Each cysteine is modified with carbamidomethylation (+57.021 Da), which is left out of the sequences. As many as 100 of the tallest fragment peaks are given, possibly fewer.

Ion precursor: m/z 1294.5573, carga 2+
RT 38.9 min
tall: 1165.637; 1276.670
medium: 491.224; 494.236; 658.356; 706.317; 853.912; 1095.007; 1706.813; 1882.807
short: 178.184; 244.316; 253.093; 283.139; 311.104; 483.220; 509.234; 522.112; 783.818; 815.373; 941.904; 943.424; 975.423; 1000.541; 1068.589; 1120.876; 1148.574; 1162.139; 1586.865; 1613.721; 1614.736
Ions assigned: b4 494.236 | b6 706.317 | y17 1882.807 | y14 M+1 1614.736 | b2 253.093 | b9 975.423 | y17^2 941.904 | y14 1613.721
ID: HDLQPDPGDGTHSSAYCPDYTVR (weak, 60%)
Measured neutral mass: 2587.100 Da

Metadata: The sample comes from Homo sapiens. Recorded for this sample: material: retinal pigment epithelium, organelle-enriched fraction; clinical group: no AMD (Minnesota Grading System stage 1). The proteins underwent trypsin digestion. Source instrument: Orbitrap Fusion Lumos.